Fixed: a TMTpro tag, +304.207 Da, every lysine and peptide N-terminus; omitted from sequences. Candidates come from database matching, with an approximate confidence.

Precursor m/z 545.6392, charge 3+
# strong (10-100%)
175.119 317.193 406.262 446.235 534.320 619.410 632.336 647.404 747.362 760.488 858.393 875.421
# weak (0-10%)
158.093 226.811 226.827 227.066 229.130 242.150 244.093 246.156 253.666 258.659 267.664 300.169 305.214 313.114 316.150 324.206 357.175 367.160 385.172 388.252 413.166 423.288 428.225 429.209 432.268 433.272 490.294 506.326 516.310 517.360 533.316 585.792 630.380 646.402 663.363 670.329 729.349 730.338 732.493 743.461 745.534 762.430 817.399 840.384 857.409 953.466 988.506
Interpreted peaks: {"175.119": "y1 +R", "246.156": "y2 +A", "317.193": "y3 +A", "446.235": "y4 +E", "632.336": "y6 +SV", "747.362": "y7 +D", "875.421": "y8 +Q", "988.506": "y9 +L", "406.262": "b1 +T", "534.320": "b2 +Q", "647.404": "b3 +L", "760.488": "b4 +L", "158.093": "y1-NH3", "229.130": "y2-NH3", "300.169": "y3-NH3", "428.225": "y4-H2O", "429.209": "y4-NH3", "729.349": "y7-H2O", "730.338": "y7-NH3", "857.409": "y8-H2O", "858.393": "y8-NH3", "516.310": "b2-H2O", "630.380": "b3-NH3", "743.461": "b4-NH3", "506.326": "a2", "619.410": "a3", "732.493": "a4", "242.150": "int. QL", "244.093": "int. QD", "316.150": "int. SVE", "357.175": "int. LQD", "305.214": "intact tag"}
Proposed peptide: TQLLQDSVEAAR
Conf.: very strong
Other candidates: none
Mods: only the fixed ones; Formula: C63[13C]7H120N18[15N]2O24; Share of listed intensity explained: 85%; Backbone bonds with an ion: 10 of 11; Source protein: ATP synthase subunit b (atpF, Q6MGM3); Organism: Bdellovibrio bacteriovorus; Residues the ladder does not order: S7-V8

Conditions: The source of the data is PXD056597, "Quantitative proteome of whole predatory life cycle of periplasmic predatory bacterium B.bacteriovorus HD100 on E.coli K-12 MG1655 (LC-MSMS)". The sample was taken from Bdellovibrio bacteriovorus HD100. Conditions of this sample: strain: HD100 and K-12 MG1655; material: cell pellet; genotype: wild type; medium: Ca/HEPES buffer. Digestion protease: trypsin. Instrument of acquisition: Orbitrap Fusion Lumos.